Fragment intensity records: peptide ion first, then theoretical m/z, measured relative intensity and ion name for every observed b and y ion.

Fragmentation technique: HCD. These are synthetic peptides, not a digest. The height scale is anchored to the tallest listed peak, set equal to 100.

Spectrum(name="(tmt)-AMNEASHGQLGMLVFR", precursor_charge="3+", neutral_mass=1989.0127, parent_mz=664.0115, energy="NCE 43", mz=np.array([175.119, 301.207, 322.187, 421.256, 432.248, 485.734, 514.245, 534.340, 546.291, 578.274, 579.316, 634.816, 663.327, 665.380, 675.333, 722.402, 728.847, 746.370, 833.402, 835.486, 963.544, 1020.566, 1157.625, 1244.657, 1315.694]), intensity=np.array([55, 31, 13, 11, 34, 14, 21, 11, 58, 23, 4, 4, 17, 9, 100, 46, 3, 74, 71, 29, 16, 65, 6, 5, 3]), label=["y1", "b1", "y2", "y3", "b2", "b7^2", "b8^2", "y4", "b3", "b9^2", "y10^2", "b10^2", "b11^2", "y5", "b4", "y6", "b12^2", "b5", "b6", "y7", "y8", "y9", "y10", "y11", "y12"])

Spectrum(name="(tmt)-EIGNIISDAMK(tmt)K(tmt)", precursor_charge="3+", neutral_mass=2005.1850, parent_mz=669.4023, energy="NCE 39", mz=np.array([359.213, 367.270, 376.276, 432.791, 468.309, 472.297, 525.823, 529.318, 569.339, 625.881, 643.361, 682.423, 733.534, 739.444, 756.445, 767.955, 815.966, 824.497, 864.574, 869.529, 935.611, 956.561, 1050.638, 1071.588, 1137.670, 1142.625, 1250.754]), intensity=np.array([45, 5, 28, 7, 100, 15, 5, 10, 14, 13, 39, 6, 8, 5, 30, 17, 7, 17, 4, 10, 6, 2, 4, 17, 13, 2, 6]), label=["b1", "y2^2", "y1", "y3^2", "y4^2", "b2", "y5^2", "b3", "y6^2", "y7^2", "b4", "y8^2", "y2", "y9^2", "b5", "y10^2", "b11^2", "y11^2", "y3", "b6", "y4", "b7", "y5", "b8", "y6", "b9", "y7"])

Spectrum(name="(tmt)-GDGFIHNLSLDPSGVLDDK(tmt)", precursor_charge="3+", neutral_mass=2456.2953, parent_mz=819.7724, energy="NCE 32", mz=np.array([376.276, 402.219, 428.729, 459.240, 485.751, 491.303, 530.298, 542.293, 585.809, 587.811, 606.308, 642.351, 699.864, 719.393, 748.391, 791.907, 801.433, 818.482, 856.451, 869.952, 875.504, 926.494, 962.536, 970.494, 984.007, 1059.588, 1083.578, 1170.610, 1174.615, 1283.695, 1287.699, 1374.731, 1398.721, 1487.815, 1601.858]), intensity=np.array([26, 7, 44, 1, 100, 23, 20, 48, 32, 2, 34, 5, 94, 69, 2, 3, 1, 6, 17, 7, 15, 2, 12, 4, 1, 87, 3, 2, 19, 2, 7, 11, 11, 3, 1]), label=["y1", "b2", "b6^2", "b3", "b7^2", "y2", "y8^2", "b8^2", "b9^2", "y9^2", "b4", "b10^2", "b11^2", "b5", "b12^2", "b13^2", "y13^2", "y5", "b6", "b15^2", "y6", "b16^2", "y7", "b7", "b17^2", "y8", "b8", "b9", "y9", "b10", "y10", "y11", "b11", "y12", "y13"])

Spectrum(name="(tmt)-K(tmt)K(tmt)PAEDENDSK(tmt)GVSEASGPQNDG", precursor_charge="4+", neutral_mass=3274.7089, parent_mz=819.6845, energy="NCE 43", mz=np.array([191.066, 305.109, 452.953, 472.847, 530.221, 556.892, 572.324, 587.428, 621.413, 678.926, 720.421, 739.428, 743.448, 772.451, 800.469, 801.461, 844.476, 857.983, 868.155, 897.165, 901.499, 916.172, 944.686, 1080.128]), intensity=np.array([18, 11, 13, 40, 16, 17, 14, 32, 35, 99, 28, 60, 20, 44, 20, 40, 100, 70, 26, 13, 15, 30, 18, 12]), label=["y2", "y3", "b6^3", "b2^2", "y5", "b4^2", "b9^3", "b1", "b5^2", "b6^2", "b11^3", "b12^3", "b7^2", "b13^3", "b8^2", "b14^3", "b15^3", "b9^2", "b16^3", "b17^3", "b10^2", "b18^3", "b2", "b11^2"])

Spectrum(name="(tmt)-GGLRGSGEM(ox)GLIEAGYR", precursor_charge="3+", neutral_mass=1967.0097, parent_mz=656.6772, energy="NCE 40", mz=np.array([175.119, 287.192, 307.203, 335.714, 338.182, 344.213, 379.230, 395.204, 407.740, 457.297, 466.241, 472.262, 545.779, 574.290, 595.283, 613.398, 630.832, 687.374, 708.367, 751.895, 787.414, 814.473, 815.925, 821.452, 878.473, 897.456, 943.516, 1025.508, 1090.551, 1147.573]), intensity=np.array([90, 5, 22, 5, 8, 17, 3, 17, 8, 25, 100, 34, 2, 17, 54, 2, 16, 7, 48, 8, 4, 2, 2, 12, 49, 2, 5, 1, 5, 9]), label=["y1", "b1", "b4^2", "b5^2", "y2", "b2", "b6^2", "y3", "b7^2", "b3", "y4", "b8^2", "b9^2", "b10^2", "y5", "b4", "b11^2", "b12^2", "y6", "b13^2", "b14^2", "b7", "b15^2", "y7", "y8", "b16^2", "b8", "y9", "b9", "b10"])

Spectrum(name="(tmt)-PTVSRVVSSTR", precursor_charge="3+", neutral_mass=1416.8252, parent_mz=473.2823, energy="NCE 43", mz=np.array([175.119, 276.167, 363.199, 385.740, 402.738, 428.271, 435.274, 446.254, 450.231, 484.808, 495.788, 527.339, 528.324, 546.312, 549.299, 571.840, 622.364, 648.367]), intensity=np.array([100, 5, 8, 20, 2, 32, 2, 4, 33, 4, 3, 21, 7, 5, 25, 3, 9, 19]), label=["y1", "y2", "y3", "b5^2", "y7^2", "b2", "b6^2", "y8^2", "y4", "b7^2", "y9^2", "b3", "b8^2", "y10^2", "y5", "b9^2", "b10^2", "y6"])

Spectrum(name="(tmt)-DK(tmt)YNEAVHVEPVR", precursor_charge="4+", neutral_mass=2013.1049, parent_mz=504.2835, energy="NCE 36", mz=np.array([175.119, 274.187, 345.197, 351.731, 368.709, 371.240, 418.243, 433.263, 453.761, 472.594, 490.284, 500.283, 505.617, 548.631, 554.806, 575.304, 580.982, 590.324, 599.351, 639.858, 708.388, 736.410, 822.443, 835.478, 906.516, 1108.604, 1179.641, 1278.709]), intensity=np.array([20, 1, 4, 3, 29, 37, 2, 7, 2, 13, 19, 40, 3, 7, 59, 1, 2, 100, 54, 80, 6, 23, 1, 5, 2, 1, 3, 2]), label=["y1", "y2", "b1", "b2^2", "y6^2", "y3", "y7^2", "b3^2", "y8^2", "b8^3", "b4^2", "y4", "b9^3", "b10^3", "b5^2", "y10^2", "b11^3", "b6^2", "y5", "b7^2", "b8^2", "y6", "b10^2", "y7", "y8", "b5", "b6", "b7"])

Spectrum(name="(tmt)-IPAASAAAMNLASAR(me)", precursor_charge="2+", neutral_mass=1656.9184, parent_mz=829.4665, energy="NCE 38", mz=np.array([189.135, 260.172, 343.254, 347.204, 418.241, 440.307, 511.344, 531.325, 582.381, 645.368, 658.343, 669.413, 740.450, 776.408, 811.488, 847.445, 882.525, 918.483, 989.520, 1013.565, 1076.552, 1147.589, 1218.626, 1315.679]), intensity=np.array([17, 2, 84, 3, 3, 3, 6, 2, 4, 5, 2, 4, 3, 5, 4, 9, 5, 10, 6, 2, 10, 9, 6, 100]), label=["y1", "y2", "b1", "y3", "y4", "b2", "b3", "y5", "b4", "y6", "y14^2", "b5", "b6", "y7", "b7", "y8", "b8", "y9", "y10", "b9", "y11", "y12", "y13", "y14"])